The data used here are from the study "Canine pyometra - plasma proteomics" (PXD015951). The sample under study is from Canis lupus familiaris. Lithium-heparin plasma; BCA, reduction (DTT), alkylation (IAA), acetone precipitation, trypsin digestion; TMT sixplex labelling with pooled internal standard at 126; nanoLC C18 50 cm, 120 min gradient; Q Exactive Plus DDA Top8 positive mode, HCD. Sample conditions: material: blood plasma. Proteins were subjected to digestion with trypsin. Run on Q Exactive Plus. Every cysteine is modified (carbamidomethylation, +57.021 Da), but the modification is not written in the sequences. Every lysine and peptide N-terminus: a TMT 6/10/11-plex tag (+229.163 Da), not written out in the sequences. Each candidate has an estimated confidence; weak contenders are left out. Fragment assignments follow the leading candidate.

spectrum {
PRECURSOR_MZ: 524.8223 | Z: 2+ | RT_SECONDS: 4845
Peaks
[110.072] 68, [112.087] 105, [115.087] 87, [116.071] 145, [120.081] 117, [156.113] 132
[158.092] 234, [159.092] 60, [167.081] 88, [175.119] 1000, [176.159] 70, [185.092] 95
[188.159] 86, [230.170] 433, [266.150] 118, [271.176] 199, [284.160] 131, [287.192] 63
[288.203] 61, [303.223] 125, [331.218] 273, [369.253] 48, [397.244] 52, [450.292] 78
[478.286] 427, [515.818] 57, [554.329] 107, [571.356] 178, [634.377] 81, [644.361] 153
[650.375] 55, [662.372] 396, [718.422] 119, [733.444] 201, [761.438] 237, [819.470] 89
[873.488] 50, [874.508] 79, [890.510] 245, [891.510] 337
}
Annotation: [(175.119, "y1"), (288.203, "y2"), (571.356, "y5"), (718.422, "y6"), (331.218, "b1"), (478.286, "b2"), (662.372, "b4"), (761.438, "b5"), (158.092, "y1-NH3"), (271.176, "y2-NH3"), (554.329, "y5-NH3"), (644.361, "b4-H2O"), (303.223, "a1"), (450.292, "a2"), (634.377, "a4"), (733.444, "a5"), (515.818, "precursor-H2O 2+"), (167.081, "internal PS-H2O"), (185.092, "internal PS"), (266.150, "internal PSV-H2O"), (284.160, "internal PSV"), (397.244, "internal PSVL"), (112.087, "R-NH3 immonium"), (120.081, "F immonium"), (230.170, "intact tag")]
Call: TFPSVLR
Probability: 0.99
Molecular formula: C46[13C]4H82N11[15N]O12
Precursor mass error: +2.0 ppm
Explained intensity: 76%
Bonds covered: 5 of 6
Precursor neutral mass: 1047.630 Da
Order taken from the database: P3-S4